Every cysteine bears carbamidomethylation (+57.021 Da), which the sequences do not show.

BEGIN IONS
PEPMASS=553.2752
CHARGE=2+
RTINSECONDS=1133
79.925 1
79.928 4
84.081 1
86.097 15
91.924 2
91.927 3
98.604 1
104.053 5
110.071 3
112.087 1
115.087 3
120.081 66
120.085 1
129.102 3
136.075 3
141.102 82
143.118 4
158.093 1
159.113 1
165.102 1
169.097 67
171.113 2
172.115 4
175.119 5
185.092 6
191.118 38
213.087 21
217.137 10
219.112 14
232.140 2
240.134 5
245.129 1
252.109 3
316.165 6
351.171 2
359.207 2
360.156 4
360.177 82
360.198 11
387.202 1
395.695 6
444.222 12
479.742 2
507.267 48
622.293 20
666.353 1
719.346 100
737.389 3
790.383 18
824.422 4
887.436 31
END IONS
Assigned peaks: 175.12 y1+ +R, 232.14 y2+ +G, 360.20 y4+ +GA, 507.27 y5+ +F, 622.29 y6+ +D, 719.35 y7+ +P, 360.18 y7++, 790.38 y8+ +A, 395.70 y8++, 887.44 y9+ +P, 444.22 y9++, 479.74 y10++ +A, 219.11 b2+ +FA, 316.17 b3+ +P, 387.20 b4+ +A, 158.09 y1-NH3+, 351.17 y7-H2O++, 191.12 a2+, 359.21 a4+, 141.10 int AP-CO, 169.10 int AP, 185.09 int PD-CO, 213.09 int PD, 240.13 int APA, 360.16 int PDF, 112.09 Imm-R-NH3, 120.08 Imm-F
Peptide matches:
1) FAPAPDFGAGR [0.99]
Formula: C51H72N14O14
Cleavages seen: 9 of 10
From protein: Extracellular solute-binding protein family 1 (Cst_c04690, L7VLV4)
Protein's organism: Thermoclostridium stercorarium
Stretches of unproven order: G8-A9

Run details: Peptides were generated by digestion with trypsin. Instrument: Q Exactive; fragmentation: HCD.